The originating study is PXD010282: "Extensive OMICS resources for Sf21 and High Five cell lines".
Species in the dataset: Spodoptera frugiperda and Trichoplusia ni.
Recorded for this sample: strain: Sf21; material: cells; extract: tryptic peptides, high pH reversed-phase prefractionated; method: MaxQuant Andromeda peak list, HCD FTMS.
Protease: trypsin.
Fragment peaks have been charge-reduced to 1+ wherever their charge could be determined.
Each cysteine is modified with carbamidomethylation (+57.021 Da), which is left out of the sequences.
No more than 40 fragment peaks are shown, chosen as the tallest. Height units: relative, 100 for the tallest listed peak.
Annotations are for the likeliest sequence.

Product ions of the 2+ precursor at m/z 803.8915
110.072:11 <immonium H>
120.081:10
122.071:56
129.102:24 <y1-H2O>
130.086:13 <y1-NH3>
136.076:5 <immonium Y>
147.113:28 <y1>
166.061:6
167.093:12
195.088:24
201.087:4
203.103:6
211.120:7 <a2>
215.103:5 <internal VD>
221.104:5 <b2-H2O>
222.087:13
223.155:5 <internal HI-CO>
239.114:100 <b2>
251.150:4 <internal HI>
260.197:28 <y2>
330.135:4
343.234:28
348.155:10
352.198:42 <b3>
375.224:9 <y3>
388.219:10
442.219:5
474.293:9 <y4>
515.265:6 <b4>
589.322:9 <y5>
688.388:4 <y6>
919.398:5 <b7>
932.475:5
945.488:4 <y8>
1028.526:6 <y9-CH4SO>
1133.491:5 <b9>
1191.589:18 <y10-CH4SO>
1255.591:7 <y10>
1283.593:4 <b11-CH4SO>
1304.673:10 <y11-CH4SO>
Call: THIYM[Oxidation]EQVDVDLK 0.99
Modified residues: oxidation on M5
Chemical formula: C70H111N17O24S
Calculated monoisotopic mass: 1605.7709 Da
Share of listed intensity explained: 66%
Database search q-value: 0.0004
Observed mass: 1605.768 Da
Residues whose order the peaks leave open: T1-H2, E6-Q7